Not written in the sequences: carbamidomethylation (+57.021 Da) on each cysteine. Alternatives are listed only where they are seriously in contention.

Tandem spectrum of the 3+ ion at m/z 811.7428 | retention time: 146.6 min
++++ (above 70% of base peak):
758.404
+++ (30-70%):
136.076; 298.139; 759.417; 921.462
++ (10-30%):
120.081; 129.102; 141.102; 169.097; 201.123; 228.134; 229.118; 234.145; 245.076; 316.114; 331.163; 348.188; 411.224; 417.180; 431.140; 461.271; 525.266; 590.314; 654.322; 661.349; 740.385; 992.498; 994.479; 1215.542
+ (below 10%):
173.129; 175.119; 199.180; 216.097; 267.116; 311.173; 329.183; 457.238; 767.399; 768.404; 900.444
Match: INTQGGTIDEADLLAYPAELNSK
Confidence: 99%
PTMs: none; Formula: C105H169N27O39; Precursor mass error: -0.2 ppm; Intensity explained: 85%; Residues the ladder does not order: I1-N2, G5-D9, E10-D12, S22-K23
Peak assignments: y2 = 234.15, y3 = 348.19, y4 = 461.27, y5 = 590.31, y6 = 661.35, y7 = 758.40, y8 = 921.46, y9 = 992.50, y14 2+ = 767.40, b2 = 228.13, b3 = 329.18, b4 = 457.24, b9 = 900.44, b12 = 1215.54, y1-H2O = 129.10, y3-NH3 = 331.16, y7-H2O = 740.39, b3-H2O = 311.17, b7-H2O = 654.32, internal-PA-CO = 141.10, internal-PA = 169.10, internal-ID-CO = 201.12, internal-NT = 216.10, internal-ID = 229.12, internal-DE = 245.08, internal-PAE = 298.14, internal-DEA = 316.11, internal-PAEL = 411.22, internal-DEAD = 431.14, internal-PAELN = 525.27, Y immonium = 136.08

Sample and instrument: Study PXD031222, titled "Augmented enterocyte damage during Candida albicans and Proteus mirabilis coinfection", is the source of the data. Species listed for the study: Candida albicans and Proteus mirabilis HI4320. The sample: strain: HI4320; medium: KBM cell culture medium; treatment: none (unconditioned medium); time: 5 h. The digesting enzyme was trypsin. Data acquired on Q Exactive HF.